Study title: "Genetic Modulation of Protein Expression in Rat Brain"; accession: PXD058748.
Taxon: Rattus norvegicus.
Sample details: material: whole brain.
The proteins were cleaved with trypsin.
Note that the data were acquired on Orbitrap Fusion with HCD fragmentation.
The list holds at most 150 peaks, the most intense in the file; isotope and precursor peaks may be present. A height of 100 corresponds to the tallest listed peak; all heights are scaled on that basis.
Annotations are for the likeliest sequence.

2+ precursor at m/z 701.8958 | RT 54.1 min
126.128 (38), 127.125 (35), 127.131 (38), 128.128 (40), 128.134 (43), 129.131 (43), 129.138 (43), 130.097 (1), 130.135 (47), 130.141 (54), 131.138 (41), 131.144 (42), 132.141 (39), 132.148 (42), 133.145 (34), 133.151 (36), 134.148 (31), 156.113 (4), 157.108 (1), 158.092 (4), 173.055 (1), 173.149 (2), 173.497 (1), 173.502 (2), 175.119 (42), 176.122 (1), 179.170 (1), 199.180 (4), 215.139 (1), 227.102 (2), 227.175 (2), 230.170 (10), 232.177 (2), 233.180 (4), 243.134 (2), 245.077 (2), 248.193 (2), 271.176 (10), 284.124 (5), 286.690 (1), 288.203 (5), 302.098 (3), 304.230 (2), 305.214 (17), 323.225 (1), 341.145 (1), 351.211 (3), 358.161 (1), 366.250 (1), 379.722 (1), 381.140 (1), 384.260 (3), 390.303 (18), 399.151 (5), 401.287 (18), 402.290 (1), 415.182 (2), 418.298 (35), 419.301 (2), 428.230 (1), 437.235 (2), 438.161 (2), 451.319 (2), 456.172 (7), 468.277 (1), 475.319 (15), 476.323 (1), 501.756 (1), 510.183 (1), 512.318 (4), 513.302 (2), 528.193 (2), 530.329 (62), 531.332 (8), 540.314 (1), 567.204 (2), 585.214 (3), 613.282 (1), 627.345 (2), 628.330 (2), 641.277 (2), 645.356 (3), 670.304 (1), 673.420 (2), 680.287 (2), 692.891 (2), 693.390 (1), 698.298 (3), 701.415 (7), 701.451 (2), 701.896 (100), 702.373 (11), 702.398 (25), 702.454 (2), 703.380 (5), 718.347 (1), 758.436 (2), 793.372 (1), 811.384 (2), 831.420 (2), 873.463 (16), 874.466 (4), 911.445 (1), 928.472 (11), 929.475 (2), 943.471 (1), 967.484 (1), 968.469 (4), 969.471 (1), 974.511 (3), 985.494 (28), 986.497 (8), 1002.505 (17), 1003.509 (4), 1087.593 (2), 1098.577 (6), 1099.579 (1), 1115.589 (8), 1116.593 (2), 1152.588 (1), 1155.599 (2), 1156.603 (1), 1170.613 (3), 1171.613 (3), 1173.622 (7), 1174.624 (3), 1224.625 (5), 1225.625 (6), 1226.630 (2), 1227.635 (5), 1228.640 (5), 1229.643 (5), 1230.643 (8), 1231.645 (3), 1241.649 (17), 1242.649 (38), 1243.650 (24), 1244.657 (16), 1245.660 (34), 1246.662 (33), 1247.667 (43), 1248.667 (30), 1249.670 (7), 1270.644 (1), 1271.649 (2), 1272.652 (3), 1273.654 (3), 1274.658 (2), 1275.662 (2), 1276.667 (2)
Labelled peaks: 126.128: reporter, 127.125: reporter, 127.131: reporter, 128.128: reporter, 128.134: reporter, 129.131: reporter, 129.138: reporter, 130.135: reporter, 130.141: reporter, 131.138: reporter, 131.144: reporter, 132.141: reporter, 132.148: reporter, 133.145: reporter, 133.151: reporter, 134.148: reporter, 157.108: y1-H2O, 158.092: y1-NH3, 173.055: internal-GD, 175.119: y1, 176.122: y1 iso1, 199.180: internal-LI-CO, 215.139: internal-EL-CO, 227.102: internal-PE, 227.175: internal-LI, 243.134: internal-EL, 245.077: internal-DE, 271.176: y2-NH3, 284.124: internal-GPE, 288.203: y2, 302.098: internal-EGD, 305.214: tag ion, 341.145: internal-GPEG, 358.161: internal-DEL, 384.260: y3-NH3, 390.303: a1, 399.151: internal-PEGD, 401.287: y3, 402.290: y3 iso1, 415.182: internal-GDEL, 418.298: b1, 419.301: b1 iso1, 475.319: b2, 476.323: b2 iso1, 512.318: y4-H2O, 513.302: y4-NH3, 528.193: internal-PEGDE, 530.329: y4, 531.332: y4 iso1, 627.345: y5-H2O, 628.330: y5-NH3, 641.277: internal-PEGDEL, 645.356: y5, 692.891: precursor-H2O^2, 693.390: precursor-H2O^2 iso1, 701.896: precursor^2, 702.398: precursor^2 iso1, 758.436: b5, 831.420: y7, 873.463: b6, 874.466: b6 iso1, 911.445: y8-NH3, 928.472: y8, 929.475: y8 iso1, 967.484: y9-H2O, 968.469: y9-NH3, 969.471: y9-NH3 iso1, 974.511: a7, 985.494: y9, 986.497: y9 iso1, 1002.505: b7, 1003.509: b7 iso1, 1087.593: a8, 1115.589: b8, 1116.593: b8 iso1
Possible identities:
* (+304.21)-LGPEGDELIR (near certain)
Mods: a TMTpro tag on the N-terminus; Formula: C55[13C]7H104N14[15N]2O20; Monoisotopic mass: 1401.7788 Da; Error: -1.3 ppm; Matched intensity: 73%; Observed mass: 1401.777 Da; Residues the ladder does not order: E4-G5